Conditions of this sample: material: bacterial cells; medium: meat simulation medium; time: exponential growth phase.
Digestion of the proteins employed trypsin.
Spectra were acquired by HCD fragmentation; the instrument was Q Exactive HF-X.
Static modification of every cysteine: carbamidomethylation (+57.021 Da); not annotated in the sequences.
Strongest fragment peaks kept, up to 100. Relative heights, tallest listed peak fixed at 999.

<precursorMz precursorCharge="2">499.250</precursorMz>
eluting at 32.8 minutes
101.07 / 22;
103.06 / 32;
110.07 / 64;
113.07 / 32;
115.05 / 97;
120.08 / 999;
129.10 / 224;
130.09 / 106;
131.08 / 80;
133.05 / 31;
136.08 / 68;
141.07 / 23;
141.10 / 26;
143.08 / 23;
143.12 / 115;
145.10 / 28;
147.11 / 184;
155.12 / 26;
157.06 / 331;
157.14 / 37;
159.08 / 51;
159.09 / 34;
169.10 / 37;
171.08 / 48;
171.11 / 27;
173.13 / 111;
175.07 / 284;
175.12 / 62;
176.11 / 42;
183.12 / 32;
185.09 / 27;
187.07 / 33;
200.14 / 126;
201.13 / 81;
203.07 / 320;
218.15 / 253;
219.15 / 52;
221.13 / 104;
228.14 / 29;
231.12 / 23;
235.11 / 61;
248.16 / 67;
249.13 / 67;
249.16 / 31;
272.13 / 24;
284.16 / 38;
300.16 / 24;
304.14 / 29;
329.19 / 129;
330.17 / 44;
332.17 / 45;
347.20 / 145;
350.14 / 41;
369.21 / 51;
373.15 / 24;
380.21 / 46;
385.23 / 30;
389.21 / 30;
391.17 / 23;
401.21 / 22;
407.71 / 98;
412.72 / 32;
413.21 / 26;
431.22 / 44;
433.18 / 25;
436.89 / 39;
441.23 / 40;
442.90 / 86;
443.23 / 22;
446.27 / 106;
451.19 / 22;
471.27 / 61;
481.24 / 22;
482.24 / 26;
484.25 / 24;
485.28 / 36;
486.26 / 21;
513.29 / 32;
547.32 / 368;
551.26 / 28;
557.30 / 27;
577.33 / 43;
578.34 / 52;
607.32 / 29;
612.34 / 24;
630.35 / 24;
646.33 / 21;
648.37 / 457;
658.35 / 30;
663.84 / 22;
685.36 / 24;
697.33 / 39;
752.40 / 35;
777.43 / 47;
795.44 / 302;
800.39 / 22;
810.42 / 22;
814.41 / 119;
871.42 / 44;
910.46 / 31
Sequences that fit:
1. SDFTTVEAK (0.90)
Mods: none
Elemental formula: C43H68N10O17
Explained intensity: 58%
Bond coverage: 8 of 8
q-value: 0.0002
Species: Carnobacterium divergens
Ion assignments:
y(1)	147.11
y(2)	218.15
y(3)	347.20
y(4)	446.27
y(5)	547.32
y(6)	648.37
y(7)	795.44
y(8)	910.46
b(2)	203.07
b(3)	350.14
b(4)	451.19
y(1)-18	129.10
y(1)-17	130.09
y(2)-18	200.14
y(2)-17	201.13
y(3)-18	329.19
y(3)-17	330.17
y(6)-18	630.35
y(7)-18	777.43
y(7)-18^2	389.21
b(4)-18	433.18
a(2)	175.07
int FT-28	221.13
int FT-18	231.12
int FT	249.13
int VEA	300.16
int TVEA	401.21
Imm-F	120.08